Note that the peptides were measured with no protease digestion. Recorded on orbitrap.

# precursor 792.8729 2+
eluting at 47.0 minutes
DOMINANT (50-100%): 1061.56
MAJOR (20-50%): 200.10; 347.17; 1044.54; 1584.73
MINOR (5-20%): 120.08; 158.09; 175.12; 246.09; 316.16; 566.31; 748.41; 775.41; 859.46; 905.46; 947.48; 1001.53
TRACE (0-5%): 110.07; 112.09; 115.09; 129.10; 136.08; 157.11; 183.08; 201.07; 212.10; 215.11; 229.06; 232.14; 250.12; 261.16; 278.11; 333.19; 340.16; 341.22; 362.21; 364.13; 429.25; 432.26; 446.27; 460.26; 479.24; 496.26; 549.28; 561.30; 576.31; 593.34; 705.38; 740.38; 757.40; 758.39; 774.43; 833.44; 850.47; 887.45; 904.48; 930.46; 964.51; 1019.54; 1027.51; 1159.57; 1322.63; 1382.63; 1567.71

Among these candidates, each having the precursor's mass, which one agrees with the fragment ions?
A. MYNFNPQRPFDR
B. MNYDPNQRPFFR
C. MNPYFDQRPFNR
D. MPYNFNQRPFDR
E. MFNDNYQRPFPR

Option B, MNYDPNQRPFFR. The number of matched b and y ions is 1 for A, 6 for B, 2 for C, 1 for D and 1 for E.

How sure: 99%
Assignments:
  112.09 imm R-NH3
  120.08 imm F
  136.08 imm Y
  157.11 y1-H2O
  158.09 y1-NH3
  175.12 y1
  212.10 internal PN
  229.06 b2-NH3
  246.09 b2
  250.12 internal NY-CO
  278.11 internal NY
  340.16 internal PNQ
  496.26 internal PNQR
  549.28 y4-NH3
  566.31 y4
  705.38 y5-NH3
  740.38 internal PNQRPF
  833.44 y6-NH3
  850.47 y6
  947.48 y7-NH3
  964.51 y7
  1044.54 y8-NH3
  1061.56 y8
  1159.57 y9-NH3
  1322.63 y10-NH3
  1584.73 precursor